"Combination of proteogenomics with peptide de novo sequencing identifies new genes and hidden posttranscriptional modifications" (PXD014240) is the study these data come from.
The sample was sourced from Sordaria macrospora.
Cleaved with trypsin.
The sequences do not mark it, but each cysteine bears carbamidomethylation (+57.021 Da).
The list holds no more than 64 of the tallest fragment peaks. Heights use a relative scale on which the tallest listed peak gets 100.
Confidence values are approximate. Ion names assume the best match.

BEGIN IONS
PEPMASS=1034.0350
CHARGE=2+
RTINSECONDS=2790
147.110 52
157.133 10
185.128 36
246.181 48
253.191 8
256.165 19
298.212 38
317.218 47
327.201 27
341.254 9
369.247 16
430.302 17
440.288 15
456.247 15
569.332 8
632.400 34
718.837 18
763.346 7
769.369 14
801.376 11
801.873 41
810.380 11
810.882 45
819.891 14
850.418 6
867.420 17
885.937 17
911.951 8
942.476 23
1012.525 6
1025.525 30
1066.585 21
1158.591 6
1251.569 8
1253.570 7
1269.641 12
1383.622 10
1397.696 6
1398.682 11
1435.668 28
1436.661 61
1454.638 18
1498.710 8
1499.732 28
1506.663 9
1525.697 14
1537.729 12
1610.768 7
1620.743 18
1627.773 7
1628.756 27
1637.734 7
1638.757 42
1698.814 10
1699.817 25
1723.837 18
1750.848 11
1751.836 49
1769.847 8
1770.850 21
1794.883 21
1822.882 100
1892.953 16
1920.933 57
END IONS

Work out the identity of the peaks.
y1 147.110 | a2 157.133 | b2 185.128 | y2 246.181 | int. AIA 256.165 | b3 298.212 | y3 317.218 | int. AIAA 327.201 | a4 341.254 | b4 369.247 | y4 430.302 | b5 440.288 | b6 569.332 | y6 632.400 | b15-H2O 2+ 810.380 | b15-NH3 2+ 810.882 | b16-NH3 2+ 867.420 | p-NH3 2+ 1025.525 | y9 1066.585 | y12 1397.696 | b13 1435.668 | y13 1498.710 | y14-NH3 1610.768 | b15-NH3 1620.743 | y14 1627.773 | b15 1637.734 | y15 1698.814 | b16 1750.848 | y16-H2O 1751.836 | y16 1769.847 | a18 1892.953 | b18 1920.933

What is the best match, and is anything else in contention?
LAIAAETESDRYDTTLAVK
Confidence: 99%

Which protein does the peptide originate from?
Ubiquitin carboxyl-terminal hydrolase (SMACR_09023, A0A8S8ZXH7), residues 90 to 108.